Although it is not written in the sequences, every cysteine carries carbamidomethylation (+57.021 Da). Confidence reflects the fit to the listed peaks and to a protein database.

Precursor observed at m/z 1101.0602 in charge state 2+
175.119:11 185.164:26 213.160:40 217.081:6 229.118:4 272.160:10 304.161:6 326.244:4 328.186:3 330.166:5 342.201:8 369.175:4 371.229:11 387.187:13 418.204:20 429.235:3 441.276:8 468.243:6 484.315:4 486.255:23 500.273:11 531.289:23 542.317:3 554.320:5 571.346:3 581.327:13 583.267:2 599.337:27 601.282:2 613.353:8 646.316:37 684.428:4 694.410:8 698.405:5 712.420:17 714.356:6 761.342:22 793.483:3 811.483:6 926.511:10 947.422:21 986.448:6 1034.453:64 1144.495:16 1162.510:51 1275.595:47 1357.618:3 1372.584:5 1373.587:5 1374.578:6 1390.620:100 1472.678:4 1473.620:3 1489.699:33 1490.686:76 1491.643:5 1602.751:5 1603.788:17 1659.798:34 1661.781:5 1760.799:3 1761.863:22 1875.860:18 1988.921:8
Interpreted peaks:
* 175.119 = y1
* 185.164 = a2
* 213.160 = b2
* 217.081 = internal DT
* 229.118 = internal LD
* 272.160 = internal TGL
* 304.161 = y2
* 326.244 = b3
* 328.186 = internal LVD
* 330.166 = internal LDT
* 342.201 = internal LLD
* 371.229 = internal TGLV
* 387.187 = internal LDTG
* 418.204 = y3
* 441.276 = b4
* 531.289 = y4
* 542.317 = b5
* 571.346 = a6
* 581.327 = b6-H2O
* 599.337 = b6
* 646.316 = y5
* 684.428 = a7
* 694.410 = b7-H2O
* 712.420 = b7
* 761.342 = y6
* 793.483 = b8-H2O
* 811.483 = b8
* 926.511 = b9
* 947.422 = y7
* 1034.453 = y8
* 1144.495 = y9-H2O
* 1162.510 = y9
* 1275.595 = y10
* 1373.587 = y11-NH3
* 1390.620 = y11
* 1472.678 = y12-NH3
* 1489.699 = y12
* 1659.798 = y14
* 1875.860 = y16
Peptide: VLLDTGLVDIQSWDDINER
Reliability: 0.99
Molecular formula: C96H153N25O34; Error: +2.1 ppm; Backbone bonds with an ion: 17 of 18; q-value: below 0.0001; Protein match: Ankyrin repeat protein nuc-2 (SMACR_06722, A0A8S8ZSB0); Protein positions: 285-303; Protein's organism: Sordaria macrospora

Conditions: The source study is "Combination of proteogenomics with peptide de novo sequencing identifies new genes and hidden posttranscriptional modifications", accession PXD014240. Sample organism: Sordaria macrospora. Sample details: strain: R19027 (wild type); genotype: wild type; genome: PRJNA391581; material: mycelium; time: 7 days; medium: BMM liquid medium; method: trypsin digestion, pH 8. Digestion was done with trypsin.